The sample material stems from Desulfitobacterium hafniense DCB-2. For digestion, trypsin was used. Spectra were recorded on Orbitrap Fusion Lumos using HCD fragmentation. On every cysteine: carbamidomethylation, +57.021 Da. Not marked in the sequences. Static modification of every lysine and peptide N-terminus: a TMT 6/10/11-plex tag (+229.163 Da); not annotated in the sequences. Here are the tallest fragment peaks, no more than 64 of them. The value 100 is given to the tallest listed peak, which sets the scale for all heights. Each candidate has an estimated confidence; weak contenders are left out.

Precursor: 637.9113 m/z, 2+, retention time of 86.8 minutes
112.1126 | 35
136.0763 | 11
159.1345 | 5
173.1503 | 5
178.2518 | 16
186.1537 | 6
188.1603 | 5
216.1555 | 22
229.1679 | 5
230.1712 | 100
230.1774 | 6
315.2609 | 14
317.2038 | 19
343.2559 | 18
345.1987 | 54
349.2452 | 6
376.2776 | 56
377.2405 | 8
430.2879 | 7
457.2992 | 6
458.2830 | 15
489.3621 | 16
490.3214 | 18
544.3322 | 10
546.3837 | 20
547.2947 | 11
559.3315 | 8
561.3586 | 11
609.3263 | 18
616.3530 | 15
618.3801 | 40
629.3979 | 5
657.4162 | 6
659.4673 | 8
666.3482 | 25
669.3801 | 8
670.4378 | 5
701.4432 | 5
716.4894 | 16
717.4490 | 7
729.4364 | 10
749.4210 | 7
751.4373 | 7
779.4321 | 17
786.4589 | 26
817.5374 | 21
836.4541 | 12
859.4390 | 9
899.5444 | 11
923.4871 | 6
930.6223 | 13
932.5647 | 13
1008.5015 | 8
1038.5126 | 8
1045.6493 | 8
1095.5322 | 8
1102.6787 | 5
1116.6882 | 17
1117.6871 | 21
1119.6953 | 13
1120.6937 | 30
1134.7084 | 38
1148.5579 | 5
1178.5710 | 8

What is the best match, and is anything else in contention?
LNSIEIK [highly likely]

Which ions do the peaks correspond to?
376.2776 [y1], 489.3621 [y2], 932.5647 [y6], 343.2559 [b1], 457.2992 [b2], 544.3322 [b3], 657.4162 [b4], 786.4589 [b5], 899.5444 [b6], 315.2609 [a1], 629.3979 [precursor-NH3^2+], 230.1712 [whole tag]

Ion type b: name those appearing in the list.
b1, b2, b3, b4, b5 and b6.

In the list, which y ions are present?
y1, y2 and y6.

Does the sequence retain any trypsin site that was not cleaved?
No site was missed.

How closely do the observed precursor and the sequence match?
+5.4 ppm, based on a calculated m/z of 637.9078.